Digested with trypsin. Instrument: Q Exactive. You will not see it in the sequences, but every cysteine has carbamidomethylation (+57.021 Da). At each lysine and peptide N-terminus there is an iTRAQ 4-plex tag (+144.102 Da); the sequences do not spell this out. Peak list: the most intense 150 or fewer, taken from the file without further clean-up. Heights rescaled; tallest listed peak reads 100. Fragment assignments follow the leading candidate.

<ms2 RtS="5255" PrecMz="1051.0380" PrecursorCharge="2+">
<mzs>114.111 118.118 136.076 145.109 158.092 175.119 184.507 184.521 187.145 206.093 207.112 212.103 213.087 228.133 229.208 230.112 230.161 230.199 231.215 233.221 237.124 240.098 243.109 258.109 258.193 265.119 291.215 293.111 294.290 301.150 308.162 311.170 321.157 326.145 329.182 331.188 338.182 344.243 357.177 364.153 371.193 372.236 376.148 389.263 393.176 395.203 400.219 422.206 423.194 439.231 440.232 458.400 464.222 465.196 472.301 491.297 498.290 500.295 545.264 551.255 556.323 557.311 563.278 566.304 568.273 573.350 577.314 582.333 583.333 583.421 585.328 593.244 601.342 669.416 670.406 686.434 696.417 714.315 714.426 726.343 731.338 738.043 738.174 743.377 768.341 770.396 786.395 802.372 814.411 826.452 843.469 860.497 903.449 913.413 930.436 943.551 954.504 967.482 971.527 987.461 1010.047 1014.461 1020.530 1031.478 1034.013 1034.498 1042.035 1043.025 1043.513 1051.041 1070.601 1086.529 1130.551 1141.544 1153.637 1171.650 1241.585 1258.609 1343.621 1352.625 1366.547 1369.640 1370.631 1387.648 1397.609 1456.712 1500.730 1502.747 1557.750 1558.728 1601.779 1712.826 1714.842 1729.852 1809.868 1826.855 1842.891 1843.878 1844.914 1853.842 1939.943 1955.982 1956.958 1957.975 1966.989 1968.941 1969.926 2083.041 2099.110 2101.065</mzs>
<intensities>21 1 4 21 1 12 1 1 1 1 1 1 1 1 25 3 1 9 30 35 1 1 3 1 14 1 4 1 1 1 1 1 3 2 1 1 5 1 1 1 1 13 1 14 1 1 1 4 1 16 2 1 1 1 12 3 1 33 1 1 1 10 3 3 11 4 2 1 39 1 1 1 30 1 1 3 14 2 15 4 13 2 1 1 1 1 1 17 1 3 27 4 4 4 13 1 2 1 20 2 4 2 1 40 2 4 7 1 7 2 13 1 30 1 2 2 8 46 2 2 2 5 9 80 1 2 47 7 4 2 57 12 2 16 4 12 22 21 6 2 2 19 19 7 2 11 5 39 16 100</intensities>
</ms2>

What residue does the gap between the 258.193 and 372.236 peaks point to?
With a residue mass of 114.043, asparagine (N) matches the gap of 114.043.

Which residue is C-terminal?
Arginine, written R.

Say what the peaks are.
175.12 y1, 338.18 y2, 439.23 y3, 568.27 y4, 731.34 y5, 802.37 y6, 930.44 y7, 1031.48 y8, 1130.55 y9, 1258.61 y10, 1387.65 y11, 1500.73 y12, 1601.78 y13, 1729.85 y14, 258.19 b1, 372.24 b2, 500.30 b3, 601.34 b4, 714.43 b5, 843.47 b6, 971.53 b7, 1070.60 b8, 1171.65 b9, 158.09 y1-NH3, 321.16 y2-NH3, 422.21 y3-NH3, 714.32 y5-NH3, 913.41 y7-NH3, 1014.46 y8-NH3, 1241.59 y10-NH3, 1369.64 y11-H2O, 1370.63 y11-NH3, 1712.83 y14-NH3, 1826.86 y15-NH3, 583.33 b4-H2O, 696.42 b5-H2O, 954.50 b7-NH3, 1153.64 b9-H2O, 230.20 a1, 344.24 a2, 472.30 a3, 573.35 a4, 686.43 a5, 1042.04 p-H2O^2, 1051.04 p^2, 2101.07 p, 212.10 QT-H2O internal, 228.13 QV internal, 230.11 QT internal, 237.12 TY-CO internal, 240.10 EQ-H2O internal, 243.11 NQ internal, 258.11 EQ internal, 265.12 TY internal, 293.11 YE internal, 301.15 TQA internal, 311.17 QVT-H2O internal, 329.18 QVT internal, 357.18 EQV internal, 364.15 AYE internal, 371.19 IEQ internal, 400.22 VTQA internal, 465.20 AYET internal, 136.08 Imm-Y, 145.11 whole tag, 114.11 reporter, 440.23 y3 13C

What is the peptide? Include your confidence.
* LNQTIEQVTQAYETYR (secure)

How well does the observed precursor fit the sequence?
theoretical_mz=1051.0377; error=+0.2 ppm.

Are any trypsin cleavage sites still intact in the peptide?
Count: 0.

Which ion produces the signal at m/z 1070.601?
The peak at m/z 1070.601 is assigned to b8, which represents the first 8 residues (LNQTIEQV), charge 1+.